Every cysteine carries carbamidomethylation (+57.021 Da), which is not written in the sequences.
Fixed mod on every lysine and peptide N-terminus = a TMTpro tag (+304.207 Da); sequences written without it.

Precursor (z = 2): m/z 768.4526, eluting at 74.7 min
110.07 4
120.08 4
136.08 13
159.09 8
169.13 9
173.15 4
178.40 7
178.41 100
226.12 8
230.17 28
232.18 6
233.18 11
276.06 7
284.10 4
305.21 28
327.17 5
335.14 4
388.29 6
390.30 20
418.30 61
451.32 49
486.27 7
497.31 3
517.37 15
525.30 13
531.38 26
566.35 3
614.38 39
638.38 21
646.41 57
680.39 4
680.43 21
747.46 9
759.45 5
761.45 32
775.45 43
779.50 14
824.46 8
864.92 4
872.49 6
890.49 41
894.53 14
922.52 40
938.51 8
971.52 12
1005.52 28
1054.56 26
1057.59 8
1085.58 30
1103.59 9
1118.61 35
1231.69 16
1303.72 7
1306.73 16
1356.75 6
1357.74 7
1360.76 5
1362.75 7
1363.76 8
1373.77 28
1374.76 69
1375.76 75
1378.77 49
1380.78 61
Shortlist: {"LLDEFYK": 0.99}
Modifications: only the fixed ones; Molecular formula: C61[13C]14H116N10[15N]4O19; Bonds covered: 6 of 6; From protein: Caprin-1 (CAPRIN1, Q14444); Position in protein: 185-191; Measured neutral mass: 1534.891 Da; Specificity: one end was not made by the enzyme
Labelled peaks: 120.08 -> F immonium, 136.08 -> Y immonium, 305.21 -> cleaved tag, 390.30 -> a1, 418.30 -> b1, 451.32 -> y1, 531.38 -> b2, 614.38 -> y2, 646.41 -> b3, 747.46 -> a4, 759.45 -> precursor-H2O^2, 761.45 -> y3, 775.45 -> b4, 872.49 -> y4-H2O, 890.49 -> y4, 894.53 -> a5, 922.52 -> b5, 1005.52 -> y5, 1057.59 -> a6, 1085.58 -> b6, 1118.61 -> y6

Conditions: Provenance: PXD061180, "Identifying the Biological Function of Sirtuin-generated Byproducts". Organism(s): Homo sapiens. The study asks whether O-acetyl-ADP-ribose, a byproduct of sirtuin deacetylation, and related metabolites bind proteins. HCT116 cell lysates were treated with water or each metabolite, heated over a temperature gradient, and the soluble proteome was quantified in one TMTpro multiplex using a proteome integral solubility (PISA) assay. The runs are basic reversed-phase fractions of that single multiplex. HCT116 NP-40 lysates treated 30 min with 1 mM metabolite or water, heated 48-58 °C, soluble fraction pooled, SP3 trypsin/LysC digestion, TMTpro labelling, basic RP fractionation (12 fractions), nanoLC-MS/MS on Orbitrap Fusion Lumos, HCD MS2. Recorded for this sample: strain: HCT116; material: cell lysate; extract: soluble fraction after 48-58 °C heat gradient; multiplexed treatments: water control, O-acetyl-ADP-ribose, ADP-ribose, nicotinamide, NAD, AMP (1 mM each). The proteins were cleaved with trypsin. Tandem mass spectra were obtained on Orbitrap Fusion Lumos by means of HCD fragmentation.